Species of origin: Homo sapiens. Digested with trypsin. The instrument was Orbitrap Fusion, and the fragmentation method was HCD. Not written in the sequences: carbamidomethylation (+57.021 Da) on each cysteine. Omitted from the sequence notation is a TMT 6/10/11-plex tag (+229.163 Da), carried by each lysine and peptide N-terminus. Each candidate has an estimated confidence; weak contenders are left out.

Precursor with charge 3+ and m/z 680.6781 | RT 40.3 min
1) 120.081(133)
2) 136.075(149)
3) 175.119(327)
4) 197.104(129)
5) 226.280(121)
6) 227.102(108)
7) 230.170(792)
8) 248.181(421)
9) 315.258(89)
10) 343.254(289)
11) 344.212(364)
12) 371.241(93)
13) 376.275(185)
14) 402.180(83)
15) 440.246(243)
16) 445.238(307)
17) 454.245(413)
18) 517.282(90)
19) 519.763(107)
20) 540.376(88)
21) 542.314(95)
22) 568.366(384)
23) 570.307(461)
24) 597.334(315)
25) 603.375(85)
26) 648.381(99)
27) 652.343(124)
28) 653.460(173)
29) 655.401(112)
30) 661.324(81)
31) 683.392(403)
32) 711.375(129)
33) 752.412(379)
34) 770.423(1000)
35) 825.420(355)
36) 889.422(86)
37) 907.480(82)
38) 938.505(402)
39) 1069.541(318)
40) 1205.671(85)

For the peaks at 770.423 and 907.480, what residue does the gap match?
Measured gap 137.057 versus residue mass 137.059: a match to histidine (H).

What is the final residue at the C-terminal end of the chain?
Arginine (R)

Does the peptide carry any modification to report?
Yes; oxidation on M14.

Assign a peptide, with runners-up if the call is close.
NPEISHMLNNPELM[Oxidation]R
Match confidence: 98%

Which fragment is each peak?
y1	175.119
internal PE	227.102
whole tag	230.170
b1	344.212
y3-CH4SO	371.241
b6-H2O^2	445.238
b6^2	454.245
b7^2	519.763
a3	542.314
b3	570.307
y5-CH4SO	597.334
b4	683.392
y6-CH4SO	711.375
b5-H2O	752.412
b5	770.423
y7-CH4SO	825.420
y7	889.422
b6	907.480
y8-CH4SO	938.505
y9-CH4SO	1069.541

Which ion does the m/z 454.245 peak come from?
m/z 454.245 is assigned as b6^2, that is, the first 6 residues (NPEISH), charge 2+.

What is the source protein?
Ubiquilin-4 (UBQLN4, Q9NRR5), residues 232 to 246.